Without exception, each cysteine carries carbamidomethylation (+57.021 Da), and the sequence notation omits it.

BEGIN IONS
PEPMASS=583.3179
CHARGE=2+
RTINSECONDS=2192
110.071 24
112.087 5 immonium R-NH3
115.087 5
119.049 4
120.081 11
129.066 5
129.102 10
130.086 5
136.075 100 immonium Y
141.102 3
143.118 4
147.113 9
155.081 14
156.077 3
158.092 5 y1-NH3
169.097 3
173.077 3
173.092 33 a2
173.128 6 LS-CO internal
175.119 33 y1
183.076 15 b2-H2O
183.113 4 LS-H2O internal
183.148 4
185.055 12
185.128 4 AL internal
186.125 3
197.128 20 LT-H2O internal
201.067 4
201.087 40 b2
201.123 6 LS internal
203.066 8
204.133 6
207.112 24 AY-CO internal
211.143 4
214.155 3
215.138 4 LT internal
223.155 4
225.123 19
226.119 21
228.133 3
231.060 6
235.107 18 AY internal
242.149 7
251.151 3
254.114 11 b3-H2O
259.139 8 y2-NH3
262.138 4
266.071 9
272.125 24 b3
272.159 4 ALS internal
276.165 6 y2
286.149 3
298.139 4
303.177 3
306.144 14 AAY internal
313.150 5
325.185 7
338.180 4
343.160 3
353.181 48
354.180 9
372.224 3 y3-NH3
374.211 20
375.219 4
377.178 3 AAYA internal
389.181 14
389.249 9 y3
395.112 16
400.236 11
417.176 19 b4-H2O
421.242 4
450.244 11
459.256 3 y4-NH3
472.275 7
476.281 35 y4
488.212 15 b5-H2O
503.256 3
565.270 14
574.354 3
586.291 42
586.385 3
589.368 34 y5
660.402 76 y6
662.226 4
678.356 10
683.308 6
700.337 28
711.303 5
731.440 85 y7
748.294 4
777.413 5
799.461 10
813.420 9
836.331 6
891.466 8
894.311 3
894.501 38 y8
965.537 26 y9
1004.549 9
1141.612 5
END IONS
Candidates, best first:
1) EAAYAALSLTR, confident
Modifications: none
Chemical formula: C51H84N14O17
Theoretical neutral mass: 1164.6139 Da
Bonds covered: 9 of 10
Residues whose order the peaks leave open: E1-A2

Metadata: Peptides were produced with trypsin as the protease. Data were collected with HCD fragmentation on Q Exactive.